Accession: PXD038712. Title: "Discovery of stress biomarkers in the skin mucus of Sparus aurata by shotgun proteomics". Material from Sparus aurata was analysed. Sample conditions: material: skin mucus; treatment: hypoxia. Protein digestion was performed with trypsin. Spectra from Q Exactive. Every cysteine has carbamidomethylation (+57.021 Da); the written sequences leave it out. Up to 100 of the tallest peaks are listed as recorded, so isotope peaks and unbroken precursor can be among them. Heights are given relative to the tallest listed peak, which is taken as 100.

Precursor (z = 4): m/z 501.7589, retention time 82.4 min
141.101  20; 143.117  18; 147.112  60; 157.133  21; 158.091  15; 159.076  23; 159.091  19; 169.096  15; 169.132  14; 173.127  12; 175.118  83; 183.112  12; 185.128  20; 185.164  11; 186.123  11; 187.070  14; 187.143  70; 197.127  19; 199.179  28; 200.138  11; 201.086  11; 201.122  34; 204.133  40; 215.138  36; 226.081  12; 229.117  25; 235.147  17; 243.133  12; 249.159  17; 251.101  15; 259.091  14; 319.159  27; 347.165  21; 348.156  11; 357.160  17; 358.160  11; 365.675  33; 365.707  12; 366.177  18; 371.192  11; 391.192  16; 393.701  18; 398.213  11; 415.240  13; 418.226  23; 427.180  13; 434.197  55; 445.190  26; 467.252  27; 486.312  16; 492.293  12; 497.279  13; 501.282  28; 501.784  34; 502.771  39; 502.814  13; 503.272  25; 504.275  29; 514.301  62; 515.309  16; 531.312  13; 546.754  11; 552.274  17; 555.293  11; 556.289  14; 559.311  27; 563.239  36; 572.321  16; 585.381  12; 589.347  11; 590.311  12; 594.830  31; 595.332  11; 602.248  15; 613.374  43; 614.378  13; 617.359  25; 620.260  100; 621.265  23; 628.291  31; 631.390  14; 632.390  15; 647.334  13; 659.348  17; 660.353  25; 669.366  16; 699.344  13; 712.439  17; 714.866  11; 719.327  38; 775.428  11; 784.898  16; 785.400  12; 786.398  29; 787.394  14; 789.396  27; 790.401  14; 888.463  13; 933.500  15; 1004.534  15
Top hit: TIDDLEEALASAKEENKK
ID confidence: 99%
Other possibilities: none
PTMs: none
Mass error: +0.3 ppm
Bonds covered: 10 of 17
Source protein: Tropomyosin alpha-3 chain-like (LOC115581997, A0A671UX99)
Order not fixed by the main ion series: T1-I2, L5-E6, S11-A12, E14-K17
Assignments:
147.112,y1
187.143,a2
197.127,b2-H2O
215.138,b2
427.180,b4-H2O
445.190,b4
467.252,y8++
559.311,y10++
594.830,y11++
595.332,y11++ isotope
647.334,y5
659.348,y12++
714.866,y13-H2O++
775.428,y6
933.500,y8
1004.534,y9